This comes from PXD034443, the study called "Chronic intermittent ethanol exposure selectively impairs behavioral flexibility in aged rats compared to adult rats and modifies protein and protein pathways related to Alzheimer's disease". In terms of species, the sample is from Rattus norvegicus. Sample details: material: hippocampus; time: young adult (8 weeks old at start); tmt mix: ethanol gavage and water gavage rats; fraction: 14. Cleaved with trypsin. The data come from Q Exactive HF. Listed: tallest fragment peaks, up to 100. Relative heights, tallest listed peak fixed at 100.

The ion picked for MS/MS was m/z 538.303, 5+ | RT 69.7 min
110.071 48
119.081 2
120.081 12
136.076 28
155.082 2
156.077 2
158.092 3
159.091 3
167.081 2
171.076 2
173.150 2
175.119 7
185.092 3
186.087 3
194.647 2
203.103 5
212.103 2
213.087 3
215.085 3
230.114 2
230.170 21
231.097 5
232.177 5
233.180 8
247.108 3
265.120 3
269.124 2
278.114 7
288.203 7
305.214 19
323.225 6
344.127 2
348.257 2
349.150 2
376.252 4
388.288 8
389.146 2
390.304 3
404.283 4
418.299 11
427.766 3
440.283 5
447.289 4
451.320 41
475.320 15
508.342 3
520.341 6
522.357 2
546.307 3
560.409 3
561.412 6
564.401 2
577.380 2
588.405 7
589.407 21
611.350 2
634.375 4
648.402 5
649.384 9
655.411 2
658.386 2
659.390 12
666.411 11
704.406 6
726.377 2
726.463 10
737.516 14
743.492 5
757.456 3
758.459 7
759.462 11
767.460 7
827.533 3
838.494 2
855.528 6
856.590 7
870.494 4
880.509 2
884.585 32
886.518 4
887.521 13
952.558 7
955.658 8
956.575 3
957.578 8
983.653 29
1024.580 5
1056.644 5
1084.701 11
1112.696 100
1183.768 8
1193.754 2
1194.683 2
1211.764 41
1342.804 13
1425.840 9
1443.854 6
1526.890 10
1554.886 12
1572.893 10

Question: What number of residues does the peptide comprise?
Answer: Peptide length = 15 residues.

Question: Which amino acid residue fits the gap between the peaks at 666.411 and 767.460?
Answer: The interval measures 101.049 and matches threonine (T), residue mass 101.048.

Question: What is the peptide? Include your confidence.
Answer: [TMTpro]-K[TMTpro]FVEVMTEYNATQSK[TMTpro]
Confidence in the match: 0.99

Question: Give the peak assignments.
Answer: imm F (120.081), imm Y (136.076), NA-CO internal (158.092), NA internal (186.087), TE-CO internal (203.103), TQ-H2O internal (212.103), TE-H2O internal (213.087), TQ internal (230.114), TE internal (231.097), YN internal (278.114), tag ion (305.214), YNA internal (349.150), y(1) (451.320), y(2)-H2O (520.341), y(3)-H2O (648.402), y(3)-NH3 (649.384), y(3) (666.411), b(1) (737.516), y(4) (767.460), y(5) (838.494), a(2) (856.590), b(2) (884.585), a(3) (955.658), b(3) (983.653), a(4) (1084.701), b(4) (1112.696), a(5) (1183.768), b(5)-H2O (1193.754), b(5) (1211.764), b(6) (1342.804), b(7)-H2O (1425.840), b(7) (1443.854), b(8)-H2O (1554.886), b(8) (1572.893)

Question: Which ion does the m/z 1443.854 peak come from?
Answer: The m/z 1443.854 peak is b(7), meaning the first 7 residues (KFVEVMT), charge 1+.